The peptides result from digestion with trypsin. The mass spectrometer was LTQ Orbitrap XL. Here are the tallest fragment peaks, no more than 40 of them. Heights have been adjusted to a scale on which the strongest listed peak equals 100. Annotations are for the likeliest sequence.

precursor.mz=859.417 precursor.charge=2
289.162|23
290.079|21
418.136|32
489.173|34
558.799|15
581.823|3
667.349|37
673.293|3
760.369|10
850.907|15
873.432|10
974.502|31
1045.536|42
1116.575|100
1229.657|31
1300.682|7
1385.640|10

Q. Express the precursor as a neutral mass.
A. Neutral mass: 1716.819 Da; formula: (m/z − 1.00728) × 2.

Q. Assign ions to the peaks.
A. 289.162 y2 +NR, 760.369 y6, 974.502 y8 +TL, 1045.536 y9 +A, 1116.575 y10 +A, 558.799 y10 2+, 1229.657 y11 +L, 1300.682 y12 +A, 290.079 b2 +C[+57.0215]E, 418.136 b3 +Q, 489.173 b4 +A, 673.293 b6 +LA, 850.907 parent-NH3 2+

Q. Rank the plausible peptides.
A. C[+57.0215]EQALAATLNNKDNR
Reliability: 0.95

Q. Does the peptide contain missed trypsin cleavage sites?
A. After K12; 1 in total.

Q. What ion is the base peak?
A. Identity of m/z 1116.575: y10 - the last 10 residues (AATLNNKDNR), charge 1+.

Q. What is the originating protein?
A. Transcriptional regulator (PP_3539, Q88H26), residues 118 to 132.

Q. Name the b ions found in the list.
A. b2, b3, b4 and b6.